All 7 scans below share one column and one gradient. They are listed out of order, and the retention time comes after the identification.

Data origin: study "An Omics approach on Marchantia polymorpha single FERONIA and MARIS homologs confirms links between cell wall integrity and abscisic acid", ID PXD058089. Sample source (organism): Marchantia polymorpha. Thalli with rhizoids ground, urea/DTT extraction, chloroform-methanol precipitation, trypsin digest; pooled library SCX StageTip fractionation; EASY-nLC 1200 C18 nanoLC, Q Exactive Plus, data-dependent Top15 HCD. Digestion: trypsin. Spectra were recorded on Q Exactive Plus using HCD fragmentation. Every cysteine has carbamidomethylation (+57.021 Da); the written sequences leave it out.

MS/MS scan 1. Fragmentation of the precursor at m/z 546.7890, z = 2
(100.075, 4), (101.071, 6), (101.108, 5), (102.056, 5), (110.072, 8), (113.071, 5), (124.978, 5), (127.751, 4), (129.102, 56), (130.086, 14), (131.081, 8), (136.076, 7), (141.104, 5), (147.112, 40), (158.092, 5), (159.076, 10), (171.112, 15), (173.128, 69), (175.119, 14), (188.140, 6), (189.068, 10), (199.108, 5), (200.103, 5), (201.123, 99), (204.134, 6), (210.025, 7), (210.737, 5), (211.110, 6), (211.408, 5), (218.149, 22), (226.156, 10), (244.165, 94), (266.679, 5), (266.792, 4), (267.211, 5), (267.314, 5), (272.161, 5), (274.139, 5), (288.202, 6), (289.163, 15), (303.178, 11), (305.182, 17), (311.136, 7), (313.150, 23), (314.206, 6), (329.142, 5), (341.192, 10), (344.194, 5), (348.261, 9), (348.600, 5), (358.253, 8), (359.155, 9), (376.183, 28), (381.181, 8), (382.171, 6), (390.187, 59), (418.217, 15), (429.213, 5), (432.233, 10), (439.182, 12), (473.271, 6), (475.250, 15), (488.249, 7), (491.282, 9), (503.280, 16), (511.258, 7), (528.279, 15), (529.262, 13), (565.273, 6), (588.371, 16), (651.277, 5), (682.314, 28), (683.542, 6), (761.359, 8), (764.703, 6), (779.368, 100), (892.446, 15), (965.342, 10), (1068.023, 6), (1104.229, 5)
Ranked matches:
  TVIPPEDHGK 99%
Assignments: {"101.11": "imm(K)", "102.06": "imm(E)", "110.07": "imm(H)", "129.10": "y1-H2O+", "130.09": "y1-NH3+", "147.11": "y1+", "173.13": "a2+", "201.12": "b2+", "204.13": "y2+", "314.21": "b3+", "341.19": "y3+", "381.18": "y7-H2O++", "390.19": "y7++", "439.18": "int(PPED)", "682.31": "y6+", "761.36": "y7-H2O+", "779.37": "y7+", "892.45": "y8+"}
Elution time: 21.0 minutes

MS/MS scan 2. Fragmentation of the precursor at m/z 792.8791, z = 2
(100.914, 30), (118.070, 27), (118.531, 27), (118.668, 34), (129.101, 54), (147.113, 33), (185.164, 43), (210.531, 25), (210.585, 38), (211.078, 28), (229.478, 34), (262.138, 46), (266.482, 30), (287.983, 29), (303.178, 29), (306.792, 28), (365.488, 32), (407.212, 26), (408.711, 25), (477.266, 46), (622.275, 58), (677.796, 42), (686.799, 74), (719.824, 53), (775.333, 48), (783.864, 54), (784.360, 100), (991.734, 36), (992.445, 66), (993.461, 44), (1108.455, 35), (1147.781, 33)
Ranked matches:
  LVENHGDVEDSKDK 99%
Assignments: {"129.10": "y1-H2O+", "147.11": "y1+", "185.16": "a2+", "262.14": "y2+", "477.27": "y4+", "622.28": "y11++", "677.80": "y12-H2O++", "686.80": "y12++", "719.82": "b13++", "783.86": "precursor-H2O++", "784.36": "precursor-NH3++", "992.45": "y9+", "993.46": "b9+"}
Elution time: 13.1 minutes

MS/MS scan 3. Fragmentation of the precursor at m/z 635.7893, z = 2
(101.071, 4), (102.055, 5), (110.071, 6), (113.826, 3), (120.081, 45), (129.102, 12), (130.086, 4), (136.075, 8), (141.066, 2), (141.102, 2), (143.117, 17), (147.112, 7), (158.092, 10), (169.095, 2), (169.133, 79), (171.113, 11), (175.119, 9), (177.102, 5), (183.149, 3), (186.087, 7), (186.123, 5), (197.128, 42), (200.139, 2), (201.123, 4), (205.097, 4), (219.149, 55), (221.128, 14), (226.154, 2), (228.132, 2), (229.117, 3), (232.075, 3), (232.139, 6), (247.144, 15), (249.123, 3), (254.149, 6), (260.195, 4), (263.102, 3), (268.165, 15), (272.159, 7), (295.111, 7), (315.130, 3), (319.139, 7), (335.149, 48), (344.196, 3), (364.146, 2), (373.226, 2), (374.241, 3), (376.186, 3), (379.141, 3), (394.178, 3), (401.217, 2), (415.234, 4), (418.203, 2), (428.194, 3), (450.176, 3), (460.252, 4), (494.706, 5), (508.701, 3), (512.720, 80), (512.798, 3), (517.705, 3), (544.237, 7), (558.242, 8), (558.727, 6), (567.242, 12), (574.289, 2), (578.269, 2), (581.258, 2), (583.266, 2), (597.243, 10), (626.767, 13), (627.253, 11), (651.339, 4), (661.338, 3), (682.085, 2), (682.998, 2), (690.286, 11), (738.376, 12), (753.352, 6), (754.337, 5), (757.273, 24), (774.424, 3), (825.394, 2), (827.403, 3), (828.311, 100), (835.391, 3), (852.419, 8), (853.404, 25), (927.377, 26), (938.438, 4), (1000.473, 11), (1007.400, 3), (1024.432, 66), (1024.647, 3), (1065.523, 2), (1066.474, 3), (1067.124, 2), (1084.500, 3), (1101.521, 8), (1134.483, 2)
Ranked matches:
  FVPVACFDCR 99%
Assignments: {"120.08": "imm(F)", "143.12": "int(VA-CO)", "158.09": "y1-NH3+", "169.13": "int(VP-CO)", "171.11": "int(VA)", "175.12": "y1+", "197.13": "int(VP)", "219.15": "a2+", "232.08": "int(AC)", "247.14": "b2+", "263.10": "int(FD)", "268.17": "int(PVA)", "335.15": "y2+", "344.20": "b3+", "379.14": "y5++", "428.19": "int(PVAC)", "450.18": "y3+", "512.72": "y8++", "597.24": "y4+", "690.29": "int(PVACFD)", "757.27": "y5+", "828.31": "y6+", "927.38": "y7+", "1007.40": "y8-NH3+", "1024.43": "y8+"}
Elution time: 71.1 minutes

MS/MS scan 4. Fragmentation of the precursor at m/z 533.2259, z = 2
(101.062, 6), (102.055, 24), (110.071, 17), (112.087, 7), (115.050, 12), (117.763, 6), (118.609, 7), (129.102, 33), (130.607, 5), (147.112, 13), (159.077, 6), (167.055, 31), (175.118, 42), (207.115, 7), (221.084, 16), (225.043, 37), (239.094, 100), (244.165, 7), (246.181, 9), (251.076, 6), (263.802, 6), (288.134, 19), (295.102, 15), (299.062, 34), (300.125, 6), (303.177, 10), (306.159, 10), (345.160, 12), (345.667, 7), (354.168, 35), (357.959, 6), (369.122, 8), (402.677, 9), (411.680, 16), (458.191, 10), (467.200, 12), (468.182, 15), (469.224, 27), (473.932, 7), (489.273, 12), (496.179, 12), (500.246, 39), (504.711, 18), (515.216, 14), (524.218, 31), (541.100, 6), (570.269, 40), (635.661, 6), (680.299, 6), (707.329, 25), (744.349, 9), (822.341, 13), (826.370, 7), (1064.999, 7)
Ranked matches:
  GGEDHTYMR 99%
Assignments: {"102.06": "imm(E)", "110.07": "imm(H)", "112.09": "imm(R-NH3)", "115.05": "b2+", "175.12": "y1+", "306.16": "y2+", "345.16": "y5-H2O++", "354.17": "y5++", "402.68": "y6-H2O++", "411.68": "y6++", "467.20": "y7-H2O++", "468.18": "a5+", "469.22": "y3+", "496.18": "b5+", "504.71": "y8++", "524.22": "precursor-H2O++", "570.27": "y4+", "707.33": "y5+"}
Elution time: 13.3 minutes

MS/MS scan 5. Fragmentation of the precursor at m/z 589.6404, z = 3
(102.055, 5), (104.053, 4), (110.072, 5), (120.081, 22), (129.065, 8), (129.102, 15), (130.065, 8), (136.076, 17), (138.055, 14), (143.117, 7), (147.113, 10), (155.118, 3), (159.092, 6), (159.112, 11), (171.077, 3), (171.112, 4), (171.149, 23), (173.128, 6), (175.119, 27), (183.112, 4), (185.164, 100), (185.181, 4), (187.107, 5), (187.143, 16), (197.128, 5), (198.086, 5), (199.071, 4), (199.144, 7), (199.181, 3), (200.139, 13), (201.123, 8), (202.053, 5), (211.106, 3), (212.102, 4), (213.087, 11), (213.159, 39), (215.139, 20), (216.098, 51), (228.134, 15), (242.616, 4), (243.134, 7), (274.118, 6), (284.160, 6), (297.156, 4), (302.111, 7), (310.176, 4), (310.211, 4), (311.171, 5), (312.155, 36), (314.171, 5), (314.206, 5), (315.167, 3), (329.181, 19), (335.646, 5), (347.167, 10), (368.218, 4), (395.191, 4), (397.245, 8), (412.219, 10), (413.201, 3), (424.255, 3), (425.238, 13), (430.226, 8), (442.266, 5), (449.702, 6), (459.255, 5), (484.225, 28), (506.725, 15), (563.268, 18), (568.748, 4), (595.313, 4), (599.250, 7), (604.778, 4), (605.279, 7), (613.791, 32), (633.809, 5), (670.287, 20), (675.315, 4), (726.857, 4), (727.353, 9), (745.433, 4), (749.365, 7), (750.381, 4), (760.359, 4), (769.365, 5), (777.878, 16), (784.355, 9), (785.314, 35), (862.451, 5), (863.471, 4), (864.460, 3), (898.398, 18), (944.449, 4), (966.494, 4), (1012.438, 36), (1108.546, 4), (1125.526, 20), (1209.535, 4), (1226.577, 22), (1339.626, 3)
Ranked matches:
  LVTNITLNLDADHGDR 99%
Assignments: {"110.07": "imm(H)", "173.13": "int(VT-CO)", "175.12": "y1+", "183.11": "int(VT-H2O)", "185.16": "a2+", "187.14": "int(IT-CO)", "197.13": "int(IT-H2O)", "198.09": "int(TN-H2O)", "200.14": "int(NI-CO)", "201.12": "int(VT)", "213.16": "b2+", "215.14": "int(IT)", "216.10": "int(TN)", "228.13": "int(NI)", "242.62": "y4++", "297.16": "int(VTN-H2O)", "311.17": "int(TNI-H2O)", "314.21": "b3+", "315.17": "int(VTN)", "329.18": "int(TNI)", "335.65": "y6++", "347.17": "y3+", "430.23": "int(TNIT)", "442.27": "int(NITL)", "449.70": "y8++", "484.23": "y4+", "506.73": "y9++", "563.27": "y10++", "599.25": "y5+", "604.78": "y11-H2O++", "605.28": "y11-NH3++", "613.79": "y11++", "670.29": "y6+", "727.35": "y13++", "769.37": "y14-NH3++", "777.88": "y14++", "785.31": "y7+", "898.40": "y8+", "1012.44": "y9+", "1125.53": "y10+", "1209.54": "y11-NH3+", "1226.58": "y11+"}
Elution time: 74.1 minutes

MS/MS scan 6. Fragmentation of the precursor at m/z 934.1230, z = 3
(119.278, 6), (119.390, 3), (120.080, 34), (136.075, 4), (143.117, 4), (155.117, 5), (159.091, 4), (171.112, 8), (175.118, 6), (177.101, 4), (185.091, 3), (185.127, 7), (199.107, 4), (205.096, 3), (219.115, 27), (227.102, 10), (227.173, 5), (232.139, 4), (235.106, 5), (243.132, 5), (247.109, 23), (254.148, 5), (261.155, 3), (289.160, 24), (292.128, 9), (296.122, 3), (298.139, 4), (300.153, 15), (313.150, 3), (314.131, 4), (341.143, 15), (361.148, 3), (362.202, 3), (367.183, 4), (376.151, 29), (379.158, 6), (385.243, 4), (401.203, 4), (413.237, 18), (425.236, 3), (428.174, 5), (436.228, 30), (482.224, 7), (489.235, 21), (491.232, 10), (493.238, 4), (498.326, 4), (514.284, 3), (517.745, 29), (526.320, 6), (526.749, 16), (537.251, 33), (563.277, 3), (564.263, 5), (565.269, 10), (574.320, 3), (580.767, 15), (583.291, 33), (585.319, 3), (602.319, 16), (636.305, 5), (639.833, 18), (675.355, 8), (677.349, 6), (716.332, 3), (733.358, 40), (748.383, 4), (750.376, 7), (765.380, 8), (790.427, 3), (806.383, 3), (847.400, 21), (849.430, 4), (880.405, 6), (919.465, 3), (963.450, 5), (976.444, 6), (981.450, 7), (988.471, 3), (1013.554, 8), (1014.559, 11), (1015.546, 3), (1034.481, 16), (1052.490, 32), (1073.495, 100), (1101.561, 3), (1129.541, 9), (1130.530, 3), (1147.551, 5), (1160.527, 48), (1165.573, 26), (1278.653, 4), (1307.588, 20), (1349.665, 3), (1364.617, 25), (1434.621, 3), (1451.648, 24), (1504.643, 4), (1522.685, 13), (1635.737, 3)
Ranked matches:
  M[Oxidation]VELLYDTALLASGFSPENPAEFGGR 99%
Assignments: {"120.08": "imm(F)", "136.08": "imm(Y)", "175.12": "y1+", "177.10": "int(GF-CO)", "185.09": "int(SP)", "185.13": "int(AL)", "199.11": "int(PE-CO)", "205.10": "int(GF)", "219.12": "a2+", "227.10": "int(PE)", "227.17": "int(LL)", "232.14": "y2+", "235.11": "int(FS)", "243.13": "int(EL)", "247.11": "b2+", "289.16": "y3+", "292.13": "int(SGF)", "296.12": "int(SPE-H2O)", "298.14": "int(PAE)", "314.13": "int(SPE)", "341.14": "int(PEN)", "367.18": "y7++", "376.15": "b3+", "379.16": "int(SGFS)", "385.24": "int(LLAS)", "401.20": "int(DTAL)", "425.24": "b4-CH4SO+", "428.17": "int(SPEN)", "436.23": "y4+", "489.24": "b4+", "537.25": "y10++", "565.27": "y5+", "574.32": "a5+", "580.77": "y11++", "602.32": "b5+", "636.31": "y6+", "716.33": "y7-NH3+", "733.36": "y7+", "765.38": "b6+", "847.40": "y8+", "880.41": "b7+", "963.45": "b8-H2O+", "976.44": "y9+", "981.45": "b8+", "1034.48": "b9-H2O+", "1052.49": "b9+", "1073.50": "y10+", "1160.53": "y11+", "1165.57": "b10+", "1278.65": "b11+", "1307.59": "y12+", "1364.62": "y13+", "1434.62": "y14-NH3+", "1451.65": "y14+", "1522.69": "y15+"}
Elution time: 97.6 minutes

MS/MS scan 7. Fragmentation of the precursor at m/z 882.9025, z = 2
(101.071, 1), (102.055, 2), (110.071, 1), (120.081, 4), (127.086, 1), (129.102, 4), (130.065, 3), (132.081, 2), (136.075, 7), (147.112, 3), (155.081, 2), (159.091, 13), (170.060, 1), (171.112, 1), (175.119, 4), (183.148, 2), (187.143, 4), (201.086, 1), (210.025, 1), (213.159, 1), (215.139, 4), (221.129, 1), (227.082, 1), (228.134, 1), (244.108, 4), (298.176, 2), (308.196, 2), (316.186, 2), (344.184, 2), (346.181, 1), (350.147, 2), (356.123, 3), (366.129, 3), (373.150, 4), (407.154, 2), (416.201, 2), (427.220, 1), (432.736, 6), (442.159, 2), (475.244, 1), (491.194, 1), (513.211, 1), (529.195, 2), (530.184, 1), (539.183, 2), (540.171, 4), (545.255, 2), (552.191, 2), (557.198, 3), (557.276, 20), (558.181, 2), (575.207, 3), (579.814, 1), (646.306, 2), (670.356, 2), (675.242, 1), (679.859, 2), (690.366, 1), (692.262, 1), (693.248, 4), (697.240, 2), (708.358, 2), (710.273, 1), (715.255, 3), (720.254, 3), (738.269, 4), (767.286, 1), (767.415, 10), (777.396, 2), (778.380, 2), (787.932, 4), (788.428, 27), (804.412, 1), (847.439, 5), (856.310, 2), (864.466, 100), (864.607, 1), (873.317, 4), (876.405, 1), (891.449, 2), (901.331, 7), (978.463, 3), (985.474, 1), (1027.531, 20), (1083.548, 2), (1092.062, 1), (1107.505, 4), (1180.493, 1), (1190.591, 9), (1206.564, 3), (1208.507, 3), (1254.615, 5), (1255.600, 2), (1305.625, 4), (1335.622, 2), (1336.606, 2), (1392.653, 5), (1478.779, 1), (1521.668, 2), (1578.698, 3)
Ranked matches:
  WGESDYYPPLPNGNR 99%
Assignments: {"102.06": "imm(E)", "136.08": "imm(Y)", "159.09": "imm(W)", "175.12": "y1+", "244.11": "b2+", "308.20": "int(PPL)", "346.18": "y3+", "366.13": "int(SDY)", "373.15": "b3+", "432.74": "y8++", "442.16": "int(DYY)", "529.20": "int(SDYY)", "557.20": "b5-H2O+", "557.28": "y5+", "575.21": "b5+", "670.36": "y6+", "710.27": "a6+", "720.25": "b6-H2O+", "738.27": "b6+", "767.42": "y7+", "847.44": "y8-NH3+", "864.47": "y8+", "901.33": "b7+", "1027.53": "y9+", "1190.59": "y10+", "1208.51": "b10+", "1305.63": "y11+", "1392.65": "y12+", "1521.67": "y13+", "1578.70": "y14+"}
Elution time: 76.5 minutes